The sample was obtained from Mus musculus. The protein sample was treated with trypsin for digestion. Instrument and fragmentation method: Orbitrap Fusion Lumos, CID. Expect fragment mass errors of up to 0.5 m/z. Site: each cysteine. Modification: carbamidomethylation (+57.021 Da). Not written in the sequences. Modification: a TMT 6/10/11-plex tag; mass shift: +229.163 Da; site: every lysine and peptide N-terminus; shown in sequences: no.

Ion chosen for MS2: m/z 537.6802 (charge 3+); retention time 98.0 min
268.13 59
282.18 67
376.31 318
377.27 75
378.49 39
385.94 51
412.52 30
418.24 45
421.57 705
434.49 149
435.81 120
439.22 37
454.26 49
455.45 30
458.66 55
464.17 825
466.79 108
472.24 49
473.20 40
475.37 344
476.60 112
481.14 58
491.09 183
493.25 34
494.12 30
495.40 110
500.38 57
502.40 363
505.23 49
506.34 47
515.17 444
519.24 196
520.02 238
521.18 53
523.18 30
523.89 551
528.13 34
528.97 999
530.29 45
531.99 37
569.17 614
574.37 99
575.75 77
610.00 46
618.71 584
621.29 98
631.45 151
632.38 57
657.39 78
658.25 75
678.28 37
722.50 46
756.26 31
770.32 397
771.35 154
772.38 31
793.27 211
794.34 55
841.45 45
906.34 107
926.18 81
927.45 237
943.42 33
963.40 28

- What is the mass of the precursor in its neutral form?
  With 1.00728 as the proton mass, (m/z − 1.00728) × 3 = 1610.019 Da.

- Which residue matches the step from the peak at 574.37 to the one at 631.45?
  Measured gap 57.08 versus residue mass 57.02: a match to glycine (G).

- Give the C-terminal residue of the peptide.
  K = lysine.

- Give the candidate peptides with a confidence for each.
  ADGALLPIGVVK (confident)

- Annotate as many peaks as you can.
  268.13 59 none
282.18 67 none
376.31 318 y1+
377.27 75 y1+ isotope
378.49 39 none
385.94 51 none
412.52 30 none
418.24 45 none
421.57 705 y6++
434.49 149 b7++
435.81 120 none
439.22 37 none
454.26 49 none
455.45 30 none
458.66 55 none
464.17 825 none
466.79 108 none
472.24 49 none
473.20 40 none
475.37 344 y2+
476.60 112 none
481.14 58 none
491.09 183 b8++
493.25 34 none
494.12 30 none
495.40 110 none
500.38 57 none
502.40 363 none
505.23 49 none
506.34 47 none
515.17 444 none
519.24 196 b9++
520.02 238 none
521.18 53 none
523.18 30 none
523.89 551 none
528.13 34 none
528.97 999 none
530.29 45 none
531.99 37 none
569.17 614 b10++
574.37 99 y3+
575.75 77 none
610.00 46 none
618.71 584 b11++
621.29 98 none
631.45 151 y4+
632.38 57 y4+ isotope
657.39 78 b5+
658.25 75 none
678.28 37 none
722.50 46 none
756.26 31 none
770.32 397 none
771.35 154 none
772.38 31 none
793.27 211 none
794.34 55 none
841.45 45 none
906.34 107 none
926.18 81 none
927.45 237 none
943.42 33 none
963.40 28 none

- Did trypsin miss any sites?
  None.

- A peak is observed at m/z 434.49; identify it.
  m/z 434.49 is due to b7++, that is, the first 7 residues (ADGALLP), charge 2+.

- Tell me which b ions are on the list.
  b5, b7, b8, b9, b10 and b11.

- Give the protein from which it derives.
  Intercellular adhesion molecule 1 (Icam1, P13597), residues 438 to 449.